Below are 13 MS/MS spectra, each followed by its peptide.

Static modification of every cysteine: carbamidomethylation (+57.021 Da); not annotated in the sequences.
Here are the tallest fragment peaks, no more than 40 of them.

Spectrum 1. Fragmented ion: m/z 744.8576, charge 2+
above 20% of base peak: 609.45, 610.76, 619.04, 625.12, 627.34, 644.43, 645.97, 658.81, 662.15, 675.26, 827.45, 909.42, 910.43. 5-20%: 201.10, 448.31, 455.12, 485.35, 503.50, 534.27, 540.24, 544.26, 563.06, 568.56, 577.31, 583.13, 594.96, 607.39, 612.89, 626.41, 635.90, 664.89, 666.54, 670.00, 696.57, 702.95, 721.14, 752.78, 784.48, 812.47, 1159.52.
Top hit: VTESYPANPNGSPR, probability 90%
PTMs: none; Precursor mass error: +0.1 ppm; Matched intensity: 24%; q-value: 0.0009; Precursor neutral mass: 1487.701 Da
Peak assignments:
| m/z | ion |
|---|---|
| 201.10 | b2 |
| 455.12 | y9(2+) |
| 627.34 | y6 |
| 812.47 | y8 |
| 909.42 | y9 |
| 910.43 | y9 M+1 |
| 1159.52 | y11 |

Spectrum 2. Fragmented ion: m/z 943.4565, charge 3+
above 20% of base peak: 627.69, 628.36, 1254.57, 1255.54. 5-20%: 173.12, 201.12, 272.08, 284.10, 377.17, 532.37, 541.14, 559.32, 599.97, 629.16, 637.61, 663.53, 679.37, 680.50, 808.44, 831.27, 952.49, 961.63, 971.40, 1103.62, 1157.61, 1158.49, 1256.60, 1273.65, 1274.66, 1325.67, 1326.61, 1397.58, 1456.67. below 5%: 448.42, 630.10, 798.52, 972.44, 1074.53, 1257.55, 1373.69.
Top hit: SIAFGTAEGPATIGVMAPGEYEFGTAQR, probability 90%
PTMs: none; Precursor mass error: -0.4 ppm; Matched intensity: 71%; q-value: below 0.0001; Precursor neutral mass: 2827.348 Da
Peak assignments:
| m/z | ion |
|---|---|
| 173.12 | a2 |
| 201.12 | b2 |
| 272.08 | b3 |
| 532.37 | y5 |
| 559.32 | b6-H2O |
| 628.36 | b14-H2O(2+) |
| 637.61 | b14(2+) |
| 663.53 | y12(2+) |
| 679.37 | y6 |
| 680.50 | y6 M+1 |
| 808.44 | y7 |
| 971.40 | y8 |
| 972.44 | y8 M+1 |
| 1103.62 | b12 |
| 1157.61 | y10 |
| 1158.49 | y10 M+1 |
| 1254.57 | y11 |
| 1255.54 | y11 M+1 |
| 1273.65 | b14 |
| 1274.66 | b14 M+1 |
| 1325.67 | y12 |
| 1326.61 | y12 M+1 |
| 1456.67 | y13 |

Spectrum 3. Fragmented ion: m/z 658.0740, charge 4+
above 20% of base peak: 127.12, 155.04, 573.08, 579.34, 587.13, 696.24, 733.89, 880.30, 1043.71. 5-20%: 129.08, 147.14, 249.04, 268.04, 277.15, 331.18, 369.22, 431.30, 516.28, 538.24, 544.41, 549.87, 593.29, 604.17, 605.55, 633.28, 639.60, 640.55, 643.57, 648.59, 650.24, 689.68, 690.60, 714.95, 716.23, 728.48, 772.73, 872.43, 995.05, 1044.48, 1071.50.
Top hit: GPLYLPDDSKDPNEQAQSSQKPSK, probability 99%
PTMs: none; Precursor mass error: +0.1 ppm; Matched intensity: 62%; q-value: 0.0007; Precursor neutral mass: 2628.267 Da
Peak assignments:
| m/z | ion |
|---|---|
| 127.12 | a2 |
| 129.08 | y1-H2O |
| 147.14 | y1 |
| 155.04 | b2 |
| 268.04 | b3 |
| 331.18 | y3 |
| 431.30 | b4 |
| 516.28 | a5 |
| 544.41 | b5 |
| 587.13 | y5 or y16(3+) |
| 650.24 | b12(2+) |
| 696.24 | y19(3+) |
| 714.95 | y13(2+) |
| 733.89 | y20(3+) |
| 772.73 | y14(2+) |
| 872.43 | y8-NH3 |
| 880.30 | y16(2+) |
| 995.05 | y18(2+) |
| 1043.71 | y19(2+) |
| 1071.50 | y10-NH3 |

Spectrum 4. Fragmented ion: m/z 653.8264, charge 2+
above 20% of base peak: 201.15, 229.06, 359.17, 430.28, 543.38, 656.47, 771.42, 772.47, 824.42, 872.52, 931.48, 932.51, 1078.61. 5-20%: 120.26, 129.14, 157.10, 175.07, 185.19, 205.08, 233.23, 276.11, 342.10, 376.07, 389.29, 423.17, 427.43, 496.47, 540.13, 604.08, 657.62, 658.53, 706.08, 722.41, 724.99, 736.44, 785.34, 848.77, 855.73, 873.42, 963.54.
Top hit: DLFCDLLAPSR, probability 99%
PTMs: only the fixed ones; Precursor mass error: -0.4 ppm; Matched intensity: 63%; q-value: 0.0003; Precursor neutral mass: 1305.638 Da
Peak assignments:
| m/z | ion |
|---|---|
| 157.10 | y1-H2O |
| 175.07 | y1 |
| 201.15 | a2 |
| 229.06 | b2 |
| 342.10 | y3-NH3 |
| 359.17 | y3 |
| 376.07 | b3 |
| 430.28 | y4 |
| 543.38 | y5 |
| 656.47 | y6 |
| 657.62 | y6 M+1 |
| 771.42 | y7 |
| 772.47 | y7 M+1 |
| 931.48 | y8 |
| 932.51 | y8 M+1 |
| 1078.61 | y9 |

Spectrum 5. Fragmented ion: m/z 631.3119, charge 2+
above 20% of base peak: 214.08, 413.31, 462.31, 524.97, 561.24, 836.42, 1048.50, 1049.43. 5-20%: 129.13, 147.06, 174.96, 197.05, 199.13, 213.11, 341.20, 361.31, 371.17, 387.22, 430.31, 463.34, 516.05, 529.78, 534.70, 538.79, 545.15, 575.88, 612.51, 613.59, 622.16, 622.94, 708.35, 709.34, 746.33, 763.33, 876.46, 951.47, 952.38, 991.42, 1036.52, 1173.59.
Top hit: VNPDQFVTGER, probability 99%
PTMs: none; Precursor mass error: -0.5 ppm; Matched intensity: 58%; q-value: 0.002; Precursor neutral mass: 1260.609 Da
Peak assignments:
| m/z | ion |
|---|---|
| 197.05 | b2-NH3 |
| 214.08 | b2 |
| 361.31 | y3 |
| 462.31 | y4 |
| 463.34 | y4 M+1 |
| 524.97 | y9(2+) |
| 561.24 | y5 |
| 622.16 | parent-H2O(2+) |
| 708.35 | y6 |
| 709.34 | y6 M+1 |
| 836.42 | y7 |
| 951.47 | y8 |
| 952.38 | y8 M+1 |
| 1048.50 | y9 |
| 1049.43 | y9 M+1 |

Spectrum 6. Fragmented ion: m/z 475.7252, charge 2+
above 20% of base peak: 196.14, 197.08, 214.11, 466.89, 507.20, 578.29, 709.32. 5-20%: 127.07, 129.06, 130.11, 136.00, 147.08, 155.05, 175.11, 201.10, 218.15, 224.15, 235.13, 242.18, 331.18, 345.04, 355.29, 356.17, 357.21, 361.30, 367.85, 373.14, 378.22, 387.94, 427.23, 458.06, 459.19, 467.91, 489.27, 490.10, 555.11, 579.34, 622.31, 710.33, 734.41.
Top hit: QLMAECAK, probability 99%
PTMs: only the fixed ones; Precursor mass error: -0.3 ppm; Matched intensity: 68%; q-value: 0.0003; Precursor neutral mass: 949.436 Da
Peak assignments:
| m/z | ion |
|---|---|
| 129.06 | y1-H2O |
| 147.08 | y1 |
| 201.10 | y2-NH3 |
| 214.11 | a2 |
| 218.15 | y2 |
| 224.15 | b2-H2O |
| 242.18 | b2 |
| 355.29 | b3-H2O or y6(2+) |
| 356.17 | b3-NH3 |
| 373.14 | b3 |
| 378.22 | y3 |
| 427.23 | b4-NH3 |
| 466.89 | parent-H2O(2+) |
| 489.27 | y4-H2O |
| 507.20 | y4 |
| 578.29 | y5 |
| 579.34 | y5 M+1 |
| 709.32 | y6 |
| 710.33 | y6 M+1 |

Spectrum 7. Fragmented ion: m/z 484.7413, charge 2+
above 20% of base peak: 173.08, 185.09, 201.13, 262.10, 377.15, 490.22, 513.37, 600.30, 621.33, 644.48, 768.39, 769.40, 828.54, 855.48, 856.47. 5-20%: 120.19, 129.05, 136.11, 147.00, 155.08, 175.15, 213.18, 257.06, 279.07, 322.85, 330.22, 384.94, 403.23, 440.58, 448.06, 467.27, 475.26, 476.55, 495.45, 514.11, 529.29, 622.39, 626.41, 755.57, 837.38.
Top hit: LSFMLDDK, probability 99%
PTMs: none; Precursor mass error: -0.4 ppm; Matched intensity: 62%; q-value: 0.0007; Precursor neutral mass: 967.468 Da
Peak assignments:
| m/z | ion |
|---|---|
| 120.19 | Imm-F |
| 129.05 | y1-H2O |
| 147.00 | y1 |
| 173.08 | a2 |
| 201.13 | b2 |
| 262.10 | y2 |
| 330.22 | b3-H2O |
| 377.15 | y3 |
| 384.94 | y6(2+) |
| 490.22 | y4 |
| 621.33 | y5 |
| 622.39 | y5 M+1 |
| 768.39 | y6 |
| 769.40 | y6 M+1 |
| 837.38 | y7-H2O |
| 855.48 | y7 |
| 856.47 | y7 M+1 |

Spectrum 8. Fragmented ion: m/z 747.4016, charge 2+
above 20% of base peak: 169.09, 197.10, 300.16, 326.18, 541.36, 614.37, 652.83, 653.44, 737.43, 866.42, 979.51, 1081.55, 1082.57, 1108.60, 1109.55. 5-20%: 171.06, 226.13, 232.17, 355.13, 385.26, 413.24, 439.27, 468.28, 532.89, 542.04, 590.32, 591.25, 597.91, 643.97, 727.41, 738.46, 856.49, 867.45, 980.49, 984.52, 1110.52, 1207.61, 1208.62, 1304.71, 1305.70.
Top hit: IGELPQELPVADGR, probability 99%
PTMs: none; Precursor mass error: +0.1 ppm; Matched intensity: 51%; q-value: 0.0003; Precursor neutral mass: 1492.789 Da
Peak assignments:
| m/z | ion |
|---|---|
| 171.06 | b2 |
| 232.17 | y2 |
| 300.16 | b3 |
| 385.26 | a4 |
| 413.24 | b4 |
| 541.36 | y10(2+) |
| 597.91 | y11(2+) |
| 614.37 | y6 |
| 653.44 | y12-H2O(2+) |
| 727.41 | y7 |
| 856.49 | y8 |
| 984.52 | y9 |
| 1081.55 | y10 |
| 1082.57 | y10 M+1 |
| 1305.70 | y12-H2O |

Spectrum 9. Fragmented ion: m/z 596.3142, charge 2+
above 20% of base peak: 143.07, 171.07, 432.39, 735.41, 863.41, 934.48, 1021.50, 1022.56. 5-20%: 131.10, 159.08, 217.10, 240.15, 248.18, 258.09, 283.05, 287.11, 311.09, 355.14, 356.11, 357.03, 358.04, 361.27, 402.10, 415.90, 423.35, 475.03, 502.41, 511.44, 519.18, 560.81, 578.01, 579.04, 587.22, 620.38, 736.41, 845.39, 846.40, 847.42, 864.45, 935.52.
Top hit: AVSAQDTSALTK, probability 99%
PTMs: none; Precursor mass error: -0.4 ppm; Matched intensity: 82%; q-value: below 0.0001; Precursor neutral mass: 1190.614 Da
Peak assignments:
| m/z | ion |
|---|---|
| 143.07 | a2 |
| 171.07 | b2 |
| 240.15 | b3-H2O |
| 248.18 | y2 |
| 258.09 | b3 |
| 311.09 | b4-H2O |
| 361.27 | y3 |
| 423.35 | y8-H2O(2+) |
| 432.39 | y4 or y8(2+) |
| 511.44 | y10(2+) |
| 519.18 | y5 |
| 560.81 | y11(2+) |
| 587.22 | parent-H2O(2+) |
| 620.38 | y6 |
| 735.41 | y7 |
| 736.41 | y7 M+1 |
| 845.39 | y8-H2O |
| 846.40 | y8-NH3 |
| 847.42 | y8-NH3 M+1 |
| 863.41 | y8 |
| 864.45 | y8 M+1 |
| 934.48 | y9 |
| 935.52 | y9 M+1 |
| 1021.50 | y10 |
| 1022.56 | y10 M+1 |

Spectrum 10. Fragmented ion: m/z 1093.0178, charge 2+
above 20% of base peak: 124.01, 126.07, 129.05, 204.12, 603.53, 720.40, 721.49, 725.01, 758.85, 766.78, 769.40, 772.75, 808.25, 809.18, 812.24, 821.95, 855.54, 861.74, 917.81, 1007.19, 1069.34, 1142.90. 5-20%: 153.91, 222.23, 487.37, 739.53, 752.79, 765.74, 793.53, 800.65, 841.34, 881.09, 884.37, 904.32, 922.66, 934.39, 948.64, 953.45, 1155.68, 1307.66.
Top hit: FM[+15.9949]VGPVACEVTGISFSPDQK, probability 90%
PTMs: oxidation on M2; Precursor mass error: -1.0 ppm; Matched intensity: 20%; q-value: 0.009; Precursor neutral mass: 2184.021 Da
Peak assignments:
| m/z | ion |
|---|---|
| 129.05 | y1-H2O |
| 487.37 | y4 |
| 721.49 | y6 |
| 808.25 | y7 |
| 904.32 | y8-NH3 |
| 1007.19 | b9 |
| 1307.66 | y12 |

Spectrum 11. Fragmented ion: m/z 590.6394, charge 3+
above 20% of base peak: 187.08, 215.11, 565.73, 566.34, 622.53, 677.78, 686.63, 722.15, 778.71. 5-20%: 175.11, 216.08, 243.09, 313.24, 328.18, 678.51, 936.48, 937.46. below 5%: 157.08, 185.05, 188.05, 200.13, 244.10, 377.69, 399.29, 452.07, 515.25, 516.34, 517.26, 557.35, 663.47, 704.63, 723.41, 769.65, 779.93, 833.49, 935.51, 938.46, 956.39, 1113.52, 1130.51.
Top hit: DVLAQLPTEEERVDR, probability 99%
PTMs: none; Precursor mass error: +0.5 ppm; Matched intensity: 76%; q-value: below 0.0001; Precursor neutral mass: 1768.896 Da
Peak assignments:
| m/z | ion |
|---|---|
| 157.08 | y1-H2O |
| 175.11 | y1 |
| 187.08 | a2 |
| 215.11 | b2 |
| 328.18 | b3 |
| 377.69 | y9(3+) |
| 399.29 | b4 |
| 517.26 | y8(2+) |
| 565.73 | y9(2+) |
| 622.53 | y10(2+) |
| 677.78 | y11-H2O(2+) or y11-NH3(2+) |
| 686.63 | y11(2+) |
| 722.15 | y12(2+) |
| 778.71 | y13(2+) |
| 1113.52 | y9-NH3 |
| 1130.51 | y9 |

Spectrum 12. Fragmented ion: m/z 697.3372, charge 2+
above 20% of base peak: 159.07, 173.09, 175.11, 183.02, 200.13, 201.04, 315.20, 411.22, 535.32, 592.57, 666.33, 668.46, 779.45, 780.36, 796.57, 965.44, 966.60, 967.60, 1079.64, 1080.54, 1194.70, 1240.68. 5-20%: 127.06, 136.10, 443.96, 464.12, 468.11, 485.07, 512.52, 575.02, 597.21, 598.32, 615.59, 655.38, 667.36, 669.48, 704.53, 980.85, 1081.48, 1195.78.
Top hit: EALDWLMAESTK, probability 99%
PTMs: none; Precursor mass error: +0.2 ppm; Matched intensity: 36%; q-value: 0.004; Precursor neutral mass: 1392.660 Da
Peak assignments:
| m/z | ion |
|---|---|
| 159.07 | Imm-W |
| 173.09 | a2 |
| 183.02 | b2-H2O |
| 201.04 | b2 |
| 411.22 | b4-H2O |
| 464.12 | y4 |
| 535.32 | y5 |
| 597.21 | b5-H2O or y10(2+) |
| 666.33 | y6 |
| 667.36 | y6 M+1 |
| 779.45 | y7 |
| 780.36 | y7 M+1 |
| 965.44 | y8 |
| 1080.54 | y9 |
| 1081.48 | y9 M+1 |

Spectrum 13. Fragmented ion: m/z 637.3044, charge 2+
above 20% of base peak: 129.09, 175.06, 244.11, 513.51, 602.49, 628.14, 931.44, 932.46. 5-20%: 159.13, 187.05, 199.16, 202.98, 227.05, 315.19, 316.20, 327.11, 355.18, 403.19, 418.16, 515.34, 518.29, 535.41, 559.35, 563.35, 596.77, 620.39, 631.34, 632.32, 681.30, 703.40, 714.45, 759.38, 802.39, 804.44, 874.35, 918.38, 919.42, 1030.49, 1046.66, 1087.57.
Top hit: DAGVGDQLDVER, probability 99%
PTMs: none; Precursor mass error: -0.3 ppm; Matched intensity: 60%; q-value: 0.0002; Precursor neutral mass: 1272.594 Da
Peak assignments:
| m/z | ion |
|---|---|
| 159.13 | a2 |
| 175.06 | y1 |
| 187.05 | b2 |
| 244.11 | b3 |
| 315.19 | a4 |
| 403.19 | y3 |
| 515.34 | b6 |
| 518.29 | y4 |
| 535.41 | y10-H2O(2+) |
| 628.14 | parent-H2O(2+) |
| 631.34 | y5 |
| 759.38 | y6 |
| 874.35 | y7 |
| 931.44 | y8 |
| 932.46 | y8 M+1 |
| 1030.49 | y9 |
| 1087.57 | y10 |

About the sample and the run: Enzyme: trypsin. Instrument used: Orbitrap Fusion. Fragmentation used: HCD. MS2 resolution: low (0.5 m/z tolerance).